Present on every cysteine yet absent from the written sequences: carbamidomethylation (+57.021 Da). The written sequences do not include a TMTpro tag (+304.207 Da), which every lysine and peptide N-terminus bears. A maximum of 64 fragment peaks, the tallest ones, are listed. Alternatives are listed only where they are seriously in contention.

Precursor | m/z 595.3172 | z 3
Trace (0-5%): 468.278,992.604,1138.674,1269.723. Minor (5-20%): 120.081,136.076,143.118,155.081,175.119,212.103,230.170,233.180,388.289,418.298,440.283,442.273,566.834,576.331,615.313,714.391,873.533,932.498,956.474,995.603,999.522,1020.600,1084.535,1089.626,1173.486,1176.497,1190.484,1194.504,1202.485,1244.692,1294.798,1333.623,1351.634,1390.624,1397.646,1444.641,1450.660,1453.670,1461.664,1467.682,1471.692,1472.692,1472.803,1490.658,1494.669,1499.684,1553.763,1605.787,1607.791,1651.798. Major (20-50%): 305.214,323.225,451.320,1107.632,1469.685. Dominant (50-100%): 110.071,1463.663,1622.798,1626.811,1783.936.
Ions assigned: no ion series assigned
Candidate sequences: unassigned
Observed mass: 1782.930 Da

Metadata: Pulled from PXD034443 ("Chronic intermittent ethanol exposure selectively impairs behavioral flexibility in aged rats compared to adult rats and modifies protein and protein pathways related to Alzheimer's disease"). Taxonomy: Rattus norvegicus. Recorded for this sample: material: hippocampus; time: aged (70 weeks old at start); tmt mix: ethanol gavage and water gavage rats; fraction: 24. enzyme=trypsin. The mass spectrometer was Q Exactive HF.